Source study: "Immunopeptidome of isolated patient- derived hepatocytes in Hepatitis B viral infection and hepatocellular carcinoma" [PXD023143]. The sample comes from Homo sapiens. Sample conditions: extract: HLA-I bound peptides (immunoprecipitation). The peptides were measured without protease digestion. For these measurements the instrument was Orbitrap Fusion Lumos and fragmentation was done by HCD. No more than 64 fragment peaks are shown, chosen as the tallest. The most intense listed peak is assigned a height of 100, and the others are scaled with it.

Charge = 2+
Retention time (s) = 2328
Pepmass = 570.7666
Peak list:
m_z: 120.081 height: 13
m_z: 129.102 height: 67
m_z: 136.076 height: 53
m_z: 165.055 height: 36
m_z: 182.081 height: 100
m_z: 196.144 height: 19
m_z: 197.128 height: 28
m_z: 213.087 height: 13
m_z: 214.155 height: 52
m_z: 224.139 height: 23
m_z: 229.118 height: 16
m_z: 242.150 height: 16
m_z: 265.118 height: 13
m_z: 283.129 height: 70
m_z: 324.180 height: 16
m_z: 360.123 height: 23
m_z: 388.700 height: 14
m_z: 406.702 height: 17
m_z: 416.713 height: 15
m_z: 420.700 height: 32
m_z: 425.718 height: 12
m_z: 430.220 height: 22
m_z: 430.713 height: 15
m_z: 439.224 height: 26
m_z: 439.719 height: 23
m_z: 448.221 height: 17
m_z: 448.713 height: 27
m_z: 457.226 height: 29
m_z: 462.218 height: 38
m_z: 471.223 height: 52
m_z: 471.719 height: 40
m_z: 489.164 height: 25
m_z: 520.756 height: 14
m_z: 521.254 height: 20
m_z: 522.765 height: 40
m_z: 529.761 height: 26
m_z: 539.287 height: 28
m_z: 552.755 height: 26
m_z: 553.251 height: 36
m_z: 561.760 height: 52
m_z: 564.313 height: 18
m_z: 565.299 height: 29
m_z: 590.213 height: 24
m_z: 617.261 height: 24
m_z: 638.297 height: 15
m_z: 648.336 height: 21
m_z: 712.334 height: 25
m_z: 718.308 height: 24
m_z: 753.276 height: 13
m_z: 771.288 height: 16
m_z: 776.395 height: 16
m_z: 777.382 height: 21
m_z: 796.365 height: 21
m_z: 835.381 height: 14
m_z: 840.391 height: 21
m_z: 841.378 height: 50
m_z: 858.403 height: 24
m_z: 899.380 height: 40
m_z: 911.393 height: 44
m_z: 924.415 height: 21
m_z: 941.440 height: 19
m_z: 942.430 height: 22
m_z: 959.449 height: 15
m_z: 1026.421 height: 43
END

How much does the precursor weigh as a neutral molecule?
Using (m/z − 1.00728) × 2, the mass is 1139.519 Da.

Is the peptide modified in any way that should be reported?
Yes, it bears oxidation on M6.

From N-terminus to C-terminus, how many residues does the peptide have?
The peptide has 9 residues.

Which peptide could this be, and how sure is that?
QIKPDM[Oxidation]ETY (0.99)

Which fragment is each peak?
mz,ion
182.081,y1
283.129,y2
136.076,Y immonium
471.223,b8-H2O^2
561.760,precursor-H2O^2
214.155,a2
841.378,b7-NH3
899.380,y7
471.719,b8-NH3^2
420.700,b7-H2O^2
565.299,b5-NH3
712.334,b6-NH3
489.164,int(PDM[Oxidation]E)
858.403,b7
590.213,int(PDM[Oxidation]ET)
360.123,int(PDM[Oxidation])
224.139,b2-H2O
942.430,b8-NH3
840.391,b7-H2O
941.440,b8-H2O
564.313,b5-H2O
771.288,y6
242.150,b2
959.449,b8
835.381,y7-CH4SO
265.118,y2-H2O
753.276,y6-H2O
213.087,int(PD)

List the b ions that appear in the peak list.
b2, b7 and b8.

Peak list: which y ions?
y1, y2, y6 and y7.